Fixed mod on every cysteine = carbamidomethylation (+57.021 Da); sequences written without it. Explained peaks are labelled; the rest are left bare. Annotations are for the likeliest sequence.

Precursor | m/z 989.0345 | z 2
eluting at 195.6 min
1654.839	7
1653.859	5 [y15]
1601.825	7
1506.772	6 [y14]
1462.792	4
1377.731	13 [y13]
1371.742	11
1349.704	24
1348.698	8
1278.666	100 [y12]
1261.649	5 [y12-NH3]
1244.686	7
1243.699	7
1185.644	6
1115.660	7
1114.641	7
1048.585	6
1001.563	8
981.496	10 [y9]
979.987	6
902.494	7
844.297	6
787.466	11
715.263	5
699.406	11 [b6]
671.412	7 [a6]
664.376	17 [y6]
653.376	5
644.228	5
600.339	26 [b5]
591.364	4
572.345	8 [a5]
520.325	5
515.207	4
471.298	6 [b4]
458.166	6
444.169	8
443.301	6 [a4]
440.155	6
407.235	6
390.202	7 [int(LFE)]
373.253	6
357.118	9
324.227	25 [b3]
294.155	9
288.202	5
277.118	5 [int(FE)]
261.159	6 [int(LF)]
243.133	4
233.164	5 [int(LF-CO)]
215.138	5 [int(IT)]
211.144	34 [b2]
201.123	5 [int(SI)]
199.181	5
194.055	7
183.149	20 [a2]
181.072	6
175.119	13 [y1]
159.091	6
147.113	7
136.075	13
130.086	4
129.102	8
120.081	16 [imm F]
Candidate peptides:
1. PLLFEVPSITTDSVFVGR: 0.90
Modified residues: none | Formula: C92H145N21O27 | Calculated monoisotopic mass: 1976.0619 Da | Error: -3.8 ppm | Explained intensity: 56% | Backbone bonds with an ion: 8 of 17 | Organism: Homo sapiens | Neutral mass: 1976.054 Da | Stretches of unproven order: P1-L2, P7-I9, T10-D12, S13-G17

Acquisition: The sample was obtained from Homo sapiens. The digesting enzyme was trypsin. Fragmented using HCD.